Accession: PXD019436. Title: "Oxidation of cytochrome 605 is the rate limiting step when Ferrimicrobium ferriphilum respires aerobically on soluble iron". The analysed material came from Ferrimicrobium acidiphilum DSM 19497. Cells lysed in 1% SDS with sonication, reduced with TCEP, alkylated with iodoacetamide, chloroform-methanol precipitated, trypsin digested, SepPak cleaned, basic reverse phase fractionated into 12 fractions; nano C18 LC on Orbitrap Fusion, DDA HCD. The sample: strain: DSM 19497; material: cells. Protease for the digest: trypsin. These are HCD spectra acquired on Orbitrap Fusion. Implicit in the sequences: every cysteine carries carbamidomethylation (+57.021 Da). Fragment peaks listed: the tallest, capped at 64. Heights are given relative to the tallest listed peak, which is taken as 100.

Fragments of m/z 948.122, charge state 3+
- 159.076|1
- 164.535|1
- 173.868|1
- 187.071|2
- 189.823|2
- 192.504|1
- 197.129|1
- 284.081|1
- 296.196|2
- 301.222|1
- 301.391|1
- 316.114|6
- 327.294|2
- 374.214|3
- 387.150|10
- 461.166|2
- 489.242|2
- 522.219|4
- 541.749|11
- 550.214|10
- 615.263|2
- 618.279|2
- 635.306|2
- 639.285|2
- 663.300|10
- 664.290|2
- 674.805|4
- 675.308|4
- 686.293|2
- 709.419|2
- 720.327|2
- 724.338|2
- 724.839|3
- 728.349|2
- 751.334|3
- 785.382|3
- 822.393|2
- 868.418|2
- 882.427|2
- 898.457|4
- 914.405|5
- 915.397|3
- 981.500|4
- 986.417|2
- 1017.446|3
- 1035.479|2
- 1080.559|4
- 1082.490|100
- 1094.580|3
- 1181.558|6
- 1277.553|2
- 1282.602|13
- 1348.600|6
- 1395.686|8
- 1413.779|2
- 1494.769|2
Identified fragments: 159.076 is a2 | 187.071 is b2 | 197.129 is int. VP | 316.114 is b3 | 374.214 is y3 | 387.150 is b4 | 489.242 is y4 | 522.219 is a5 | 541.749 is y9^2+ | 550.214 is b5 | 635.306 is a6 | 663.300 is b6 | 720.327 is b7 | 751.334 is y6 | 914.405 is y7 | 1017.446 is b10-H2O | 1082.490 is y9 | 1181.558 is y10 | 1277.553 is b12 | 1282.602 is y11 | 1348.600 is b13 | 1395.686 is y12 | 1494.769 is y13
Interpretation: DAEAYLGDTVNQAVITVPAYFDDAQR (very high)
PTMs: none
Formula: C125H188N32O44
Monoisotopic mass: 2841.3457 Da
Backbone bonds with an ion: 16 of 25
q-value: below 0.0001
Source protein: Chaperone protein DnaK (dnaK, A0A0D8FY77)
Position in protein: 102-127
Species: Ferrimicrobium acidiphilum
Measured neutral mass: 2841.344 Da
Residues the ladder does not order: D1-A2, D8-Q12, P18-A19, F21-D22, A24-R26